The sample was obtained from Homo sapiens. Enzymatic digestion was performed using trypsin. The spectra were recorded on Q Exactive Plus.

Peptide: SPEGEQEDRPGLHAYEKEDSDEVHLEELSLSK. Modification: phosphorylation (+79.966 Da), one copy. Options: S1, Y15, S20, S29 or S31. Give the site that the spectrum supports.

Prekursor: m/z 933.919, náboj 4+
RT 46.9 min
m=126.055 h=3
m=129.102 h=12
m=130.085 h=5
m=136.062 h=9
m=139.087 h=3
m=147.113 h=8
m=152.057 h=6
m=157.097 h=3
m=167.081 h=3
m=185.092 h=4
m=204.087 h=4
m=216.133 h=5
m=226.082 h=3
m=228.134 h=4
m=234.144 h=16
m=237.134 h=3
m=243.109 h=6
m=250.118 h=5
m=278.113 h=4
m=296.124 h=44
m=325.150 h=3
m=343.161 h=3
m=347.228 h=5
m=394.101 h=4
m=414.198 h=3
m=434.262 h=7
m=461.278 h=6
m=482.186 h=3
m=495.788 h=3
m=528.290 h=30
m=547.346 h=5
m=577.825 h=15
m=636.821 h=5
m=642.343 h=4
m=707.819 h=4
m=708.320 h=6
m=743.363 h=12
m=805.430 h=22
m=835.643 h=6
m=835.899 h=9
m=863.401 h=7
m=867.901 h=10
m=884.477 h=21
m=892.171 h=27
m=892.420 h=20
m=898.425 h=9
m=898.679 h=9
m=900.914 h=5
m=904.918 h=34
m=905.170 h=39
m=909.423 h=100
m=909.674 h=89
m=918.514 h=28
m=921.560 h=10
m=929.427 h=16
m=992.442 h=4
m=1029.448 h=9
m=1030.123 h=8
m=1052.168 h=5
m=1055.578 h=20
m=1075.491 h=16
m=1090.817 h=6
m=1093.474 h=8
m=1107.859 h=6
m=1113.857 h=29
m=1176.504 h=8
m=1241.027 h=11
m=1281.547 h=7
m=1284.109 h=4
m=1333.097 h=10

The peptide is S[+79.9663]PEGEQEDRPGLHAYEKEDSDEVHLEELSLSK, with the modification on S1. On the basis of b(3) at 394.101 and y(29)^3 at 1113.857, the site that fits is S1, not Y15. Localization to S1 is in line with b(3) at 394.101 and y(29)^3 at 1113.857; localization to S20 is not. A modification at S1 accounts for y(9)^2 at 528.290, y(8) at 918.514 and y(29)^3 at 1113.857, whereas one at S29 does not.

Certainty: 0.98
Fragment assignments:
147.11	y(1) +K
234.14	y(2) +S
347.23	y(3) +L
434.26	y(4) +S
547.35	y(5) +L
805.43	y(7) +EE
918.51	y(8) +L
1055.58	y(9) +H
528.29	y(9)^2
577.83	y(10)^2 +V
642.34	y(11)^2 +E
1113.86	y(29)^3
835.64	y(29)^4
867.90	y(30)^4 +E
892.17	y(31)^4 +P
394.10	b(3) +S[+79.9663]PE
129.10	y(1)-H2O
130.09	y(1)-NH3
216.13	y(2)-H2O
167.08	b(2)-H3PO4
296.12	b(3)-H3PO4
482.19	b(5)-H3PO4
707.82	b(13)-H3PO4^2
1176.50	b(21)-H3PO4^2
1241.03	b(22)-H3PO4^2
909.42	p-H3PO4^4
237.13	internal-VH
708.32	b(13)-H3PO4^2 isotope
835.90	y(29)^4 isotope
892.42	y(31)^4 isotope
909.67	p-H3PO4^4 isotope